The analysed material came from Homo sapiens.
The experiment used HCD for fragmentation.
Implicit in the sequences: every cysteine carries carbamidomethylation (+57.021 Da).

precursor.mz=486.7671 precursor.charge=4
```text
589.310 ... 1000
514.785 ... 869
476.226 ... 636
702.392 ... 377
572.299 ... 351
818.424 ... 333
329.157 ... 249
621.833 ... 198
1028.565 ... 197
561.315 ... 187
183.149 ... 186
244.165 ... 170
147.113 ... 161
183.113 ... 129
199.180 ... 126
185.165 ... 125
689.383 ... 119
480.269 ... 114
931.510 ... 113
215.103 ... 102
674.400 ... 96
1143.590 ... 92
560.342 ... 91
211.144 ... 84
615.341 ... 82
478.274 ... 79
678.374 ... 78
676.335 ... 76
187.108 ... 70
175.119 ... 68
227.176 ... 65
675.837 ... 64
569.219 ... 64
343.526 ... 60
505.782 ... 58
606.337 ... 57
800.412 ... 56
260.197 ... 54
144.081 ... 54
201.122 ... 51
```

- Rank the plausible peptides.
  #1 RGDFLIVDPIEEGEKVK [99%]

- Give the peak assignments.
  y1 = 147.113, y5 = 560.342, y6 = 689.383, y7 = 818.424, y8 = 931.510, y9 = 1028.565, y9^2 = 514.785, y9^3 = 343.526, y10 = 1143.590, y10^2 = 572.299, y11^2 = 621.833, y12^2 = 678.374, b3 = 329.157, b4 = 476.226, b5 = 589.310, b6 = 702.392, y7-H2O = 800.412, y9-H2O^2 = 505.782, a5 = 561.315, a6 = 674.400, int PI-CO = 183.149, int VD-CO = 187.108, int LI-CO = 199.180, int PI = 211.144, int VD = 215.103, int LI = 227.176

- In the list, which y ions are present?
  y1, y5, y6, y7, y8, y9, y10, y11 and y12.

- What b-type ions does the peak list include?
  b3, b4, b5 and b6.

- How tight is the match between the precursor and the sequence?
  That is an error of +1.5 ppm, since the calculated m/z is 486.7664.

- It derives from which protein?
  Probable RNA-binding protein EIF1AD (EIF1AD, Q8N9N8), residues 65 to 81.